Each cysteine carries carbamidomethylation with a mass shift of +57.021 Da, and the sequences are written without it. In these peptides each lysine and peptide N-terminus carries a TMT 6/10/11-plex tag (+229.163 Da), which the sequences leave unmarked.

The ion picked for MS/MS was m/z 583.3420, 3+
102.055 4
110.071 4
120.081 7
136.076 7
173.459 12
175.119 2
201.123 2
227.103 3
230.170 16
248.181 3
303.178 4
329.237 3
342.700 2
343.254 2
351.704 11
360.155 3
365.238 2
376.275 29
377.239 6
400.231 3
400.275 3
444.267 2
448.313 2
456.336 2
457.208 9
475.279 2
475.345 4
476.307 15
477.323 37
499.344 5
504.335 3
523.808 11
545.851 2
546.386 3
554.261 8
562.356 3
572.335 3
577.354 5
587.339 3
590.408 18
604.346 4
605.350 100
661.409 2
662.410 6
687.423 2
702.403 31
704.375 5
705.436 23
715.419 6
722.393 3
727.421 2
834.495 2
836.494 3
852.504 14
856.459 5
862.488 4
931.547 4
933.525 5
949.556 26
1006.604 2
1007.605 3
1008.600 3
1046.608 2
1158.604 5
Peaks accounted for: imm. E 102.055 | imm. F 120.081 | int EP 227.103 | cleaved tag 230.170 | int PFD 360.155 | y1 376.275 | b1 377.239 | a2 448.313 | int PPFD 457.208 | y6^2 475.279 | b2 476.307 | y2 477.323 | y7^2 523.808 | int PPPFD 554.261 | y8^2 572.335 | a3 577.354 | b3-H2O 587.339 | y3 590.408 | b3 605.350 | y4-H2O 687.423 | b4 702.403 | y4 705.436 | y5-H2O 834.495 | y5 852.504 | y6-H2O 931.547 | y6 949.556 | y7 1046.608 | b8 1158.604
Shortlist:
1. FVEPPPFDLTK (0.99)
PTMs: only the fixed ones
Molecular formula: C79[13C]8H132N14[15N]2O21
Monoisotopic mass: 1746.9962 Da
Error: +4.6 ppm
Source protein: Dynein axonemal heavy chain 12 (DNAH12, Q6ZR08)
Organism: Homo sapiens
Observed mass: 1747.004 Da

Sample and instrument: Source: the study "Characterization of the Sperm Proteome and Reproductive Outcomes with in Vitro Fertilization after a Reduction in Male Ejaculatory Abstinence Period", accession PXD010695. The biological source of the sample is Homo sapiens. Recorded for this sample: material: sperm from semen; clinical group: normal. enzyme=trypsin. These are HCD spectra acquired on Orbitrap Fusion.